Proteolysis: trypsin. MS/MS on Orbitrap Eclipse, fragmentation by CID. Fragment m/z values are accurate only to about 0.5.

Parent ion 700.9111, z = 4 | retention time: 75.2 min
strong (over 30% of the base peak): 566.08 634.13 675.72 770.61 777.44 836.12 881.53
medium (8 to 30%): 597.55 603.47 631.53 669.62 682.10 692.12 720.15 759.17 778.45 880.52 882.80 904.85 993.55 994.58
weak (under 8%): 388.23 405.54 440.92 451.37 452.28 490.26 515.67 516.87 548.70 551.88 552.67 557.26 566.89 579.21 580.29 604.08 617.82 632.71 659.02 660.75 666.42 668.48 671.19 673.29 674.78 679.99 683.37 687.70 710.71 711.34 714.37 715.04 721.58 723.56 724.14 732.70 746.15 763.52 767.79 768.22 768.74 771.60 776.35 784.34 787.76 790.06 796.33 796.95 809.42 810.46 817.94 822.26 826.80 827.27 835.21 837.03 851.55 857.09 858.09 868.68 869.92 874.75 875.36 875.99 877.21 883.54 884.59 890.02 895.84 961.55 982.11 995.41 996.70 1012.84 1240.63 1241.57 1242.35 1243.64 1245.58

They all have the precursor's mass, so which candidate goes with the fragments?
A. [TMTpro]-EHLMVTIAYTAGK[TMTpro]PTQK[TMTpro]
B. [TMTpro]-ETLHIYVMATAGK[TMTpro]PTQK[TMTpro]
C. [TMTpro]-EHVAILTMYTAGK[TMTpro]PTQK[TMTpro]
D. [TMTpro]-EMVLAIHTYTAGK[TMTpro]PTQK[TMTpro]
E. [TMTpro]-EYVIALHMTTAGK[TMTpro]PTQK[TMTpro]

E ([TMTpro]-EYVIALHMTTAGK[TMTpro]PTQK[TMTpro]). Matched b and y ion counts: 17 for A, 16 for B, 17 for C, 18 for D and 28 for E.

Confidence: very high, 99%
Assignments:
* 451.37 = y1
* 777.44 = y4
* 634.13 = y6^2+
* 720.15 = y8^2+
* 770.61 = y9^2+
* 836.12 = y10^2+
* 904.85 = y11^2+
* 603.47 = y11^3+
* 996.70 = y13^2+
* 809.42 = b4
* 880.52 = b5
* 993.55 = b6
* 566.08 = b7^2+
* 631.53 = b8^2+
* 682.10 = b9^2+
* 675.72 = b13^3+
* 759.17 = b11-18^2+
* 597.55 = b2 or y11-18^3+
* 669.62 = y7^2+ or b13-18^3+
* 452.28 = y1 M+1
* 778.45 = y4 M+1
* 810.46 = b4 M+1
* 994.58 = b6 M+1